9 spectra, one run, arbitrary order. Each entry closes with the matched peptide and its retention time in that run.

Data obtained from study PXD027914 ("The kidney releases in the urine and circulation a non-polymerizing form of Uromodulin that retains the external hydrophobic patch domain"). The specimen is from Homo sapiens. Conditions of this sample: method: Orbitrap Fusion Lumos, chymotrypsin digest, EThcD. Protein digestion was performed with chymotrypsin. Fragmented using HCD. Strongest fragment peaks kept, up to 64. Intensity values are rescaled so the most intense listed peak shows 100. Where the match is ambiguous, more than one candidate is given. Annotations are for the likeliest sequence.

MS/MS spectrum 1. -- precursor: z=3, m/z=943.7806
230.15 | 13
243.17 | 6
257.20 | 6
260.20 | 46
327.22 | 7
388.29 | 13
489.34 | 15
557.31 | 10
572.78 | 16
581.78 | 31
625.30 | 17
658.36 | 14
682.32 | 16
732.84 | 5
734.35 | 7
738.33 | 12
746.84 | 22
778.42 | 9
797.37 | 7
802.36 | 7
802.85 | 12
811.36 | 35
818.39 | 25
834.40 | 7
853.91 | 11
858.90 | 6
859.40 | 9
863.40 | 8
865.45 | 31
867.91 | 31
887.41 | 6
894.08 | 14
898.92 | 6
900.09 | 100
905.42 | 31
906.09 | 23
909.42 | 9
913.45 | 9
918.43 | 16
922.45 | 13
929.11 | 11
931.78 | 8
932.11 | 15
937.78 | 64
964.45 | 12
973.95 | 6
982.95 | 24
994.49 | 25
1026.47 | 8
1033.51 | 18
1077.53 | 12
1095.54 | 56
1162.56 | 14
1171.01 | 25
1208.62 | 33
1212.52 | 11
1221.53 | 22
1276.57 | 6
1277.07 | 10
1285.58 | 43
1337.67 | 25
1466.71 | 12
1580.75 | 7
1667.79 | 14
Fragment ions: y2 +KL (260.20), y3 +K (388.29), y4 +T (489.34), y6 +C(+57.02)E (778.42), y7 +S (865.45), y8 +E (994.49), y9 +T (1095.54), y10 +L (1208.62), y11 +E (1337.67), y12 +E (1466.71), y13 +N (1580.75), y14 +S (1667.79), y14^2+ (834.40), y15^2+ +E (898.92), b3 +VAR (327.22), b5 +ET (557.31), b6 +T (658.36), b7 +C(+57.02) (818.39), b8 +S (905.42), b9 +K (1033.51), b10 +E (1162.56), b10^2+ (581.78), b11^2+ +S (625.30), b12^2+ +N (682.32), b13^2+ +E (746.84), b14^2+ +E (811.36), b15^2+ +L (867.91), b16^2+ +T (918.43), b17^2+ +E (982.95), b18^2+ +S (1026.47), b20^2+ +C(+57.02)E (1171.01), b21^2+ +T (1221.53), b22^2+ +K (1285.58), y2-NH3 (243.17), y9-H2O (1077.53), b8-H2O (887.41), b10-H2O^2+ (572.78), b13-NH3^2+ (738.33), b14-H2O^2+ (802.36), b14-NH3^2+ (802.85), b15-H2O^2+ (858.90), b15-NH3^2+ (859.40), b16-H2O^2+ (909.42), b17-H2O^2+ (973.95), b21-H2O^2+ (1212.52), b22-H2O^2+ (1276.57), b22-NH3^2+ (1277.07), parent-H2O^3+ (937.78), int TK (230.15), int KK (257.20)
Assignment: VARETTC(+57.02)SKESNEELTESC(+57.02)ETKKL
Posterior probability: 0.99
RT: 15.6 min

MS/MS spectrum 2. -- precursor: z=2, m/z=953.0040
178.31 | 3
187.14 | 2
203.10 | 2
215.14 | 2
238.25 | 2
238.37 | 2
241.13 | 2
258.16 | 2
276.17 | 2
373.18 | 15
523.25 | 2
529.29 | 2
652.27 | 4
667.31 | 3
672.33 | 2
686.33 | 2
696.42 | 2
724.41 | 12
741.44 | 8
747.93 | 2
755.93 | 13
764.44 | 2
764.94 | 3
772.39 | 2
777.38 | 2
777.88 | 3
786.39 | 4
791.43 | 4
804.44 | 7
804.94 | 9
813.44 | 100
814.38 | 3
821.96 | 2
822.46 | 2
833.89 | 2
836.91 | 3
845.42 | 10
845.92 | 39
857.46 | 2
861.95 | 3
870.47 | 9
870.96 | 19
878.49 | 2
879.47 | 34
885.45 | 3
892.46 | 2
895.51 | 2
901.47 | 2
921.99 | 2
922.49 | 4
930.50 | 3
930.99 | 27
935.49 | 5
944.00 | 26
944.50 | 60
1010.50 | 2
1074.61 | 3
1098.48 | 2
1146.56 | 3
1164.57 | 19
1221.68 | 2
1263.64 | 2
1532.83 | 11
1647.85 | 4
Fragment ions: y4 (523.25), y6 +GS (667.31), y7 +F (814.38), y9 +PV (1010.50), y11 +PG (1164.57), y12 +V (1263.64), y14 +RL (1532.83), y15 +D (1647.85), b2 +TR (258.16), b3 +D (373.18), b4 +R (529.29), b6 +LV (741.44), b8 +PG (895.51), b14^2+ (755.93), b15^2+ +D (813.44), b16^2+ +N (870.47), y11-H2O (1146.56), b2-NH3 (241.13), b6-NH3 (724.41), b8-NH3 (878.49), b10-NH3 (1074.61), b11-NH3 (1221.68), b15-H2O^2+ (804.44), b15-NH3^2+ (804.94), b16-NH3^2+ (861.95), parent-H2O^2+ (944.00), parent-NH3^2+ (944.50), b16^2+ iso1 (870.96)
Assignment: TRDRLVPGPVFGSKDNF
Posterior probability: 0.99
RT: 58.4 min

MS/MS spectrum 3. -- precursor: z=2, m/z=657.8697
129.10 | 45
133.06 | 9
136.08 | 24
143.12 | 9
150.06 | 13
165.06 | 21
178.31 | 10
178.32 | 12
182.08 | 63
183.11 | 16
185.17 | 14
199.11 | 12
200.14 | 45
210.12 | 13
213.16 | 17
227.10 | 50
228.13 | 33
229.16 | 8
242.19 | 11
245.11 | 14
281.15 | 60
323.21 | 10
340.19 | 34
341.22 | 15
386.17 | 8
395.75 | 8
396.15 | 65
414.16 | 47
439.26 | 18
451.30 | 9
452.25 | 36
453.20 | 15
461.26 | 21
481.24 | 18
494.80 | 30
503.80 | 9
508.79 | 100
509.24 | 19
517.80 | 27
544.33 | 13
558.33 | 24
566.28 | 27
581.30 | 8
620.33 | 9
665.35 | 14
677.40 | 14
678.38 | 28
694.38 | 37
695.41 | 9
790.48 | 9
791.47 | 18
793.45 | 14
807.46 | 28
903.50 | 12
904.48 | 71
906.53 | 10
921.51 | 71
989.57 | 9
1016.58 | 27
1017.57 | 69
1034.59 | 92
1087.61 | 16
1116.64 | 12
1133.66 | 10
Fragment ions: y1 +Y (182.08), y2 +V (281.15), y5 +PEL (620.33), y9 (1087.61), b2 +QV (228.13), b3 +L (341.22), b6 +KPE (695.41), b8 +PE (921.51), b8^2+ (461.26), b9 +L (1034.59), b9^2+ (517.80), b10 +V (1133.66), b2-H2O (210.12), b3-H2O (323.21), b4-H2O (451.30), b6-H2O (677.40), b6-NH3 (678.38), b8-H2O (903.50), b8-NH3 (904.48), b8-H2O^2+ (452.25), b9-H2O (1016.58), b9-NH3 (1017.57), b9-H2O^2+ (508.79), b10-NH3 (1116.64), b10-H2O^2+ (558.33), a2 (200.14), int VL-CO (185.17), int PE-CO (199.11), int VL (213.16), int PE (227.10), int LK (242.19), int PEL (340.19), int PELV (439.26), int PEPE (453.20), int PEPEL (566.28), int PEPELV (665.35), imm. Y (136.08)
Assignment: QVLKPEPELVY
Posterior probability: 0.99
RT: 67.8 min

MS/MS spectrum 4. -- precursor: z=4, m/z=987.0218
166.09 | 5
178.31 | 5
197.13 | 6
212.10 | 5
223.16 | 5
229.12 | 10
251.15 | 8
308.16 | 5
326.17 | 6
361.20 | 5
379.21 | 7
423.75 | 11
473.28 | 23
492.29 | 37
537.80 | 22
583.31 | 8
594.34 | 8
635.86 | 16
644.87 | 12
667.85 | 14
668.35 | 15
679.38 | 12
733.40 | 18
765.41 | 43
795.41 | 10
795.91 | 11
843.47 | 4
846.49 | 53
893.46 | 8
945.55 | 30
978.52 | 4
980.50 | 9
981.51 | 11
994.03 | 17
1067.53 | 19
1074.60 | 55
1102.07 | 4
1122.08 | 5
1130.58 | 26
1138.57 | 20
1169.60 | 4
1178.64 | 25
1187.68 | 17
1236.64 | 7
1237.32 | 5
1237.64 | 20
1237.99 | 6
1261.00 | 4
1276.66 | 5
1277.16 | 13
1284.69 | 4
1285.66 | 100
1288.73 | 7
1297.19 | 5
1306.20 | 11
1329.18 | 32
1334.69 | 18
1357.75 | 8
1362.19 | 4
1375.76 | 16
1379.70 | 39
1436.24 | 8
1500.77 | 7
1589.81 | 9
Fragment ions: y1 +F (166.09), y5 (668.35), y6 +P (765.41), y7 +Q (893.46), y8 +S (980.50), y9 +S (1067.53), y10 +A (1138.57), y11 +V (1237.64), y12 +P (1334.69), y12^2+ (667.85), y15 +PGT (1589.81), y15^2+ (795.41), y19^2+ (994.03), y21^2+ +TD (1102.07), y22^2+ +G (1130.58), y25^2+ +PNV (1285.66), y26^2+ +S (1329.18), y27^2+ +T (1379.70), y28^2+ +I (1436.24), y29^2+ +E (1500.77), b2 +HI (251.15), b3 +Q (379.21), b4 +I (492.29), b7 +PSG (733.40), b8 +I (846.49), b8^2+ (423.75), b9 +V (945.55), b9^2+ (473.28), b10 +E (1074.60), b10^2+ (537.80), b11 +I (1187.68), b11^2+ (594.34), b12 +T (1288.73), b12^2+ (644.87), b13 +S (1375.76), b16^2+ +PNV (843.47), b23^2+ (1178.64), b26^2+ +PGT (1306.20), y25-H2O^2+ (1276.66), y25-NH3^2+ (1277.16), b3-H2O (361.20), b12-H2O^2+ (635.86), b13-H2O (1357.75), b13-H2O^2+ (679.38), b26-H2O^2+ (1297.19), a2 (223.16), int PV (197.13), int PN (212.10), int VE (229.12), int PSGIVE (583.31), y15^2+ iso1 (795.91)
Assignment: HIQIPSGIVEITSPNVGTDGRALPGTPVASSQPRFQAF
Posterior probability: 0.99
RT: 126.9 min

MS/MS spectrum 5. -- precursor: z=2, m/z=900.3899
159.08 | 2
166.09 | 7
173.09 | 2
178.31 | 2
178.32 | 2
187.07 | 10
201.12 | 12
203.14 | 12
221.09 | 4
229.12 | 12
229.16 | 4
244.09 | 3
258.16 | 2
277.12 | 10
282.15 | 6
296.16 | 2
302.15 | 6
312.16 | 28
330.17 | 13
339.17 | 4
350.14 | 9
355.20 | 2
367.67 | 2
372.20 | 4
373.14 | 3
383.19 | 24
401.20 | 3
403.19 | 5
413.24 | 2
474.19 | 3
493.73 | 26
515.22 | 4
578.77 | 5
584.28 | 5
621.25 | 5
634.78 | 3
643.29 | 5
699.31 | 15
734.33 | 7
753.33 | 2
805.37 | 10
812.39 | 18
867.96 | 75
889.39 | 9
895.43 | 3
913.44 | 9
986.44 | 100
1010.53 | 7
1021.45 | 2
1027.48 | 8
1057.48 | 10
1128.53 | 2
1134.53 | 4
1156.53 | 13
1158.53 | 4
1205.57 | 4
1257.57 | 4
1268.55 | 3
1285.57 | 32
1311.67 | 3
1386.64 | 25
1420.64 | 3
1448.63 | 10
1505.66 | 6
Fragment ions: y1 +F (166.09), y4 +YGE (515.22), b2 +TR (258.16), b3 +N (372.20), b5 +PD (584.28), b6 +D (699.31), b7 +I (812.39), b8 +T (913.44), b9 +N (1027.48), b10 +E (1156.53), b10^2+ (578.77), b11 +E (1285.57), b11^2+ (643.29), b12 +Y (1448.63), b13 +G (1505.66), b13^2+ (753.33), y2-H2O (277.12), b8-H2O (895.43), b11-NH3 (1268.55), b11-NH3^2+ (634.78), a10 (1128.53), a11 (1257.57), a12 (1420.64), int DIT-H2O (312.16), int DIT (330.17), int EYG (350.14), int NEE (373.14), int TNEE (474.19)
Assignment: TRNPDDITNEEYGEF
Posterior probability: 0.99
RT: 66.9 min

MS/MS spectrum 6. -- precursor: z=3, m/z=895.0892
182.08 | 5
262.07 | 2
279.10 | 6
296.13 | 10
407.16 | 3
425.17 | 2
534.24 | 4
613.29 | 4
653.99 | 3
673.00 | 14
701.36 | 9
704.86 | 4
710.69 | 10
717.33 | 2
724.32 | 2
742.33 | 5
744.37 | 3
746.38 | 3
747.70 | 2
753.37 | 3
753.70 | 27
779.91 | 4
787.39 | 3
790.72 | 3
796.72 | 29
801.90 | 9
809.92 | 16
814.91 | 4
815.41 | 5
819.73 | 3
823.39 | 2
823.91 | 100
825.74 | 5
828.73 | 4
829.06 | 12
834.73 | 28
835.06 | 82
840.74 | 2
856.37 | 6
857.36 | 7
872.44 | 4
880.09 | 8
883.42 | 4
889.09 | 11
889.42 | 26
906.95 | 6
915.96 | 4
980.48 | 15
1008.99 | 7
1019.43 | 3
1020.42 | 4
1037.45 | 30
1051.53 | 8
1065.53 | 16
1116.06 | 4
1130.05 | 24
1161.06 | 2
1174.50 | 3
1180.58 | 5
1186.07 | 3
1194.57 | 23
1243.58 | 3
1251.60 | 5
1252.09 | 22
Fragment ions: y1 +Y (182.08), y2 +N (296.13), y3 +E (425.17), y6 +GLE (724.32), y9 +PSE (1037.45), y10 +H (1174.50), y20^2+ (1161.06), b7 (753.37), b13^2+ (704.86), b15^2+ +TH (823.91), b16^2+ +P (872.44), b17^2+ +S (915.96), b18^2+ +E (980.48), b19^2+ +G (1008.99), b20^2+ +L (1065.53), b21^2+ +E (1130.05), b22^2+ +E (1194.57), b23^2+ +N (1251.60), y2-NH3 (279.10), y3-H2O (407.16), y9-H2O (1019.43), y9-NH3 (1020.42), b14-H2O^2+ (746.38), b15-H2O^2+ (814.91), b15-NH3^2+ (815.41), b17-H2O^2+ (906.95), b22-NH3^2+ (1186.07), parent-H2O^3+ (889.09), parent-NH3^3+ (889.42), int PSEGLE (613.29)
Assignment: SSTSPHRPRFSPATHPSEGLEENY
Posterior probability: 0.99
RT: 31.3 min

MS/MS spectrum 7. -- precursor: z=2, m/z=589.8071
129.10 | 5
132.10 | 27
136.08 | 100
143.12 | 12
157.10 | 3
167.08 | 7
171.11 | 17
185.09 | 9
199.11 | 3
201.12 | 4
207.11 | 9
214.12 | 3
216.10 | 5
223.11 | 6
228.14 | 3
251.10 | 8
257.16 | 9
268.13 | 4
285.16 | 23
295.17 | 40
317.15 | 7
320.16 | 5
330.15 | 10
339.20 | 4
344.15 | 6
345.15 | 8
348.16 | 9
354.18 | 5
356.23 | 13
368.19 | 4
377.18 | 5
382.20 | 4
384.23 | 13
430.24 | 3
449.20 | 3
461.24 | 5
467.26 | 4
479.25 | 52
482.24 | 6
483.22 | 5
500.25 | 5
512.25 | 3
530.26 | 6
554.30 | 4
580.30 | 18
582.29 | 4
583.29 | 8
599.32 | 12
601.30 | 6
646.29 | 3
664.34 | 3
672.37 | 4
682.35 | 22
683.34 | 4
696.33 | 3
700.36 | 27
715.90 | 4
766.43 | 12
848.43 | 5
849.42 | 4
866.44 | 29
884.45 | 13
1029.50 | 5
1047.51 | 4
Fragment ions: y1 +L (132.10), y2 +Y (295.17), y3 +S (382.20), y4 +P (479.25), y5 +T (580.30), b2 +VA (171.11), b3 +G (228.14), b4 +G (285.16), b5 +V (384.23), b7 +SQ (599.32), b8 +T (700.36), b10 +PS (884.45), b11 +Y (1047.51), y4-H2O (461.24), b7-NH3 (582.29), b8-H2O (682.35), b8-NH3 (683.34), b10-H2O (866.44), b11-H2O (1029.50), a2 (143.12), a4 (257.16), a5 (356.23), a8 (672.37), int GV-CO (129.10), int GV (157.10), int PS-H2O (167.08), int PS (185.09), int TP (199.11), int GGV (214.12), int SQ (216.10), int SY-CO (223.11), int SY (251.10), int SQT (317.15), int PSY-H2O (330.15), int PSY (348.16), int TPSY (449.20), imm. Y (136.08)
Assignment: VAGGVSQTPSYL
Posterior probability: 0.99
RT: 58.8 min

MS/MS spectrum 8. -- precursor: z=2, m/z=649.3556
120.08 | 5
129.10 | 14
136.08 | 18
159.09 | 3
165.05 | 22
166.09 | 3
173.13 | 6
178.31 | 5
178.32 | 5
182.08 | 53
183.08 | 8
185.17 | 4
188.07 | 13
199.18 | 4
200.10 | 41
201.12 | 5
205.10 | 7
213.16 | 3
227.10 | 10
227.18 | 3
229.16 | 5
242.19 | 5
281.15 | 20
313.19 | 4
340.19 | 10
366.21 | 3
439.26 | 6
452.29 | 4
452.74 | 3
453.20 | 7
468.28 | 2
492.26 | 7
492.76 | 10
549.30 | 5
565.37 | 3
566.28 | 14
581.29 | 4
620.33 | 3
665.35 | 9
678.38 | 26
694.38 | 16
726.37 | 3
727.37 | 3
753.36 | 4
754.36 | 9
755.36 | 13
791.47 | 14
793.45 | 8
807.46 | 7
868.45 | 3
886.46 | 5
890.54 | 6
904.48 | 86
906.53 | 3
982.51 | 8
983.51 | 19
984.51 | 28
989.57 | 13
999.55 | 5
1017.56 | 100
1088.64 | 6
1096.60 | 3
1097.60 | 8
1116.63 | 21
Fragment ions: y1 +Y (182.08), y2 +V (281.15), y5 +PEL (620.33), b4 (452.29), b6 +PE (678.38), b8 +PE (904.48), b8^2+ (452.74), b9 +L (1017.56), b10 +V (1116.63), b8-H2O (886.46), b9-H2O (999.55), a9 (989.57), a10 (1088.64), int VL-CO (185.17), int VL (213.16), int PE (227.10), int LK (242.19), int PEL (340.19), int PELV (439.26), int PEPE (453.20), int LKPE (468.28), int PEPEL (566.28), int PEPELV (665.35), imm. Y (136.08)
Assignment: (-17.03)-QVLKPEPELVY
Posterior probability: 0.99
RT: 110.2 min

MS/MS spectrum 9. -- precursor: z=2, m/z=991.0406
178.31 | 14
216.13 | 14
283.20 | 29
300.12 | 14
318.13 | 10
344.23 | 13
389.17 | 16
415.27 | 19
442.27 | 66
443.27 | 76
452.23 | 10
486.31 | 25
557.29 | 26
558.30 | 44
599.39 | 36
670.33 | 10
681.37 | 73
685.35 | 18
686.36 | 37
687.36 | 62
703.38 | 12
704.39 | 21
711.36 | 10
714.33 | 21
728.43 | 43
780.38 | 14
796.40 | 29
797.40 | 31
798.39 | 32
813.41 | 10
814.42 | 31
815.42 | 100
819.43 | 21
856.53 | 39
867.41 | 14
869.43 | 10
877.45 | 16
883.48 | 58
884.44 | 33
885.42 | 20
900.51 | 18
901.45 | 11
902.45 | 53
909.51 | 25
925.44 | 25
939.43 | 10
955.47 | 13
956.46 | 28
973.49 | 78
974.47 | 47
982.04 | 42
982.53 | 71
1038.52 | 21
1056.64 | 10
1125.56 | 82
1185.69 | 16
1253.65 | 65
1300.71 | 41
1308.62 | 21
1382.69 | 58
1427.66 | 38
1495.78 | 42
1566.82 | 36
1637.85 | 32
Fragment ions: y3 +NRY (452.23), y5 +TK (681.37), y6 +D (796.40), y7 +E (925.44), y8 +L (1038.52), y9 +S (1125.56), y10 +K (1253.65), y11 +E (1382.69), y12 +L (1495.78), y13 +A (1566.82), y14 +A (1637.85), y14^2+ (819.43), y15^2+ +K (883.48), b2 +SK (216.13), b3 +K (344.23), b4 +A (415.27), b5 +A (486.31), b6 +L (599.39), b7 +E (728.43), b8 +K (856.53), b10 +SL (1056.64), b11 +E (1185.69), b12 +D (1300.71), b16^2+ (900.51), parent-H2O^2+ (982.04), parent-NH3^2+ (982.53), int ALEK (442.27)
Assignment: SKKAALEKSLEDTKNRY
Posterior probability: 0.99
RT: 14.5 min